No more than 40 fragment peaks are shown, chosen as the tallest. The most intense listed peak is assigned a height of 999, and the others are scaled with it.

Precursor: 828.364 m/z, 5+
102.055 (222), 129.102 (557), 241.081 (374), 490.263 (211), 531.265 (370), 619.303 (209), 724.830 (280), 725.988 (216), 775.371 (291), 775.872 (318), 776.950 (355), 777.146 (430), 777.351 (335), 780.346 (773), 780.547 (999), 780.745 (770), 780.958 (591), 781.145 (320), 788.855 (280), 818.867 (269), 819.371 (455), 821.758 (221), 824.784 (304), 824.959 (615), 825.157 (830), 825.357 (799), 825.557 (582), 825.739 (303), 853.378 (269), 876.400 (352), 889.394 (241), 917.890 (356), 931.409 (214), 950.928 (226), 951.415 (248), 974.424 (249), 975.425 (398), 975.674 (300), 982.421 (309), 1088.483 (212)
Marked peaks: 490.26 = y5 | 619.30 = y6 +E | 876.40 = y8 +QE | 531.27 = y10²⁺ +GK | 724.83 = y13²⁺ +EEE | 788.86 = y14²⁺ +Q | 853.38 = y15²⁺ +E | 917.89 = y16²⁺ +E | 982.42 = y17²⁺ +E | 241.08 = b2 +(-17.03)-QE | 129.10 = y1-H2O | 780.35 = y14-NH3²⁺ | 950.93 = b16-NH3²⁺ | 824.96 = prec-NH3⁵⁺ | 102.06 = imm. E | 825.16 = prec-NH3⁵⁺+i | 825.36 = prec-NH3⁵⁺+2i | 825.56 = prec-NH3⁵⁺+3i
ID: (-17.03)-QEPTQEHKQEEGQKQEEQEEEQEEEGKQEEGQGTK [90%]
Theoretical neutral mass: 4136.7803 Da
Cleavages seen: 10 of 34
Source protein: Acrosin-binding protein (ACRBP, Q8NEB7)

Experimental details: Sample source (organism): Homo sapiens. Recorded for this sample: material: ejaculated spermatozoa. The digestion used trypsin. Fragmentation = HCD.